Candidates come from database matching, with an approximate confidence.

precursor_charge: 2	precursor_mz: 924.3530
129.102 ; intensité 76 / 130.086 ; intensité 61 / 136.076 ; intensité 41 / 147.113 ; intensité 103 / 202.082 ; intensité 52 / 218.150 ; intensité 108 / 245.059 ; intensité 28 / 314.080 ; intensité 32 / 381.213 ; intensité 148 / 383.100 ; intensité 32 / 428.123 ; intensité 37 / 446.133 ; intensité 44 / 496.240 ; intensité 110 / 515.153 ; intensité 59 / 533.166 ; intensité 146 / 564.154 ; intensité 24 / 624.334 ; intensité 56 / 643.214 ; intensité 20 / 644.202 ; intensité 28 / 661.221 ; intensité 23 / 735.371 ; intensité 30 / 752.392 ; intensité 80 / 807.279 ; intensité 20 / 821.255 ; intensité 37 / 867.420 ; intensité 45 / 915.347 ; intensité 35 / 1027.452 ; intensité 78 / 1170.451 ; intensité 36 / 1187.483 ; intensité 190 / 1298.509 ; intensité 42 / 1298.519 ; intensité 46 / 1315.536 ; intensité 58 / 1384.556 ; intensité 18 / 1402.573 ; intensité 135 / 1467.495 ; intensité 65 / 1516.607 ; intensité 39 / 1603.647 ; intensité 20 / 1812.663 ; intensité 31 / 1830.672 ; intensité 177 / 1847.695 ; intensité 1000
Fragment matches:
ion	m/z
y1 +K	147.11
y2 +A	218.15
y3 +Y	381.21
y4 +D	496.24
y5 +K	624.33
y6 +Q	752.39
y7 +D	867.42
y8 +C(+57.02)	1027.45
y9 +C(+57.02)	1187.48
y10 +Q	1315.54
y11 +S	1402.57
y12 +N	1516.61
y13 +S	1603.65
b2 +C(+39.99)T	245.06
b4 +SN	446.13
b5 +S	533.17
b6 +Q	661.22
b7 +C(+57.02)	821.26
b12	1467.50
y1-H2O	129.10
y1-NH3	130.09
y6-NH3	735.37
y9-NH3	1170.45
y10-NH3	1298.51
y11-H2O	1384.56
b3-H2O	314.08
b4-H2O	428.12
b5-H2O	515.15
b6-H2O	643.21
b6-NH3	644.20
precursor-H2O^2	915.35
precursor	1847.70
int. SN	202.08
int. QC(+57.02)C(+57.02)D	564.15
imm(Y)	136.08
Suggested sequence: C(+39.99)TSNSQC(+57.02)C(+57.02)DQKDYAK
Probability correct: 0.75
Alternatives: none of these (prob. 0.25)

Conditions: Biological source: Nematostella vectensis. Proteins were cut into peptides with trypsin. These spectra were measured on Q Exactive. The software merged each recognised isotope cluster into one peak at charge 1.